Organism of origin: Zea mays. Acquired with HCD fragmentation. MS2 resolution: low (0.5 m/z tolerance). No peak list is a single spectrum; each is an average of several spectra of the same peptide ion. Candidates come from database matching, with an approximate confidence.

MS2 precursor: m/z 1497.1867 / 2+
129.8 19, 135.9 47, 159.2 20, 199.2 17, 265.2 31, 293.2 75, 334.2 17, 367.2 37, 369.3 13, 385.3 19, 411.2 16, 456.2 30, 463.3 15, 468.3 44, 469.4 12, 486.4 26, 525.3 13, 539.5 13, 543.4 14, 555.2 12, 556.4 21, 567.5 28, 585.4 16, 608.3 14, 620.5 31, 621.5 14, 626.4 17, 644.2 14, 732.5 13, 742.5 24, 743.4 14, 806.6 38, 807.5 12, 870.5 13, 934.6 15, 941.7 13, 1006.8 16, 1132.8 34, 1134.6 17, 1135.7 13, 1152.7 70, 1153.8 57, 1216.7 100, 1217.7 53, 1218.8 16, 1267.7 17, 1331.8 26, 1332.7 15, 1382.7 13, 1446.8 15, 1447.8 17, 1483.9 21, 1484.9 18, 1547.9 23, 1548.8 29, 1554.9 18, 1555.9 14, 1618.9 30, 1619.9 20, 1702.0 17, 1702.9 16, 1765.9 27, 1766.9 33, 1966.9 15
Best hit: YEYSTPTWTVFATDDPNAQWNM[Oxidation]LVK
Chance of being right: 98%
Modified residues: oxidation on M22
Calculated monoisotopic mass: 2992.3589 Da
Explained intensity: 42%
Order not shown by the fragments: Y1-E2, T5-V10, A12-D14, P16-A18, N21-K25
Interpreted peaks: 620.5 = y5 | 806.6 = y6 | 934.6 = y7 | 1216.7 = y10 | 1331.8 = y11 | 1618.9 = y14 | 1765.9 = y15 | 293.2 = b2 | 456.2 = b3 | 543.4 = b4 | 525.3 = b4-H2O | 626.4 = b5-H2O | 265.2 = a2 | 1446.8 = y12 or b12 | 1547.9 = y13 or b13 | 159.2 = immonium W | 621.5 = y5 13C | 807.5 = y6 13C | 1217.7 = y10 13C | 1332.7 = y11 13C | 1619.9 = y14 13C | 1766.9 = y15 13C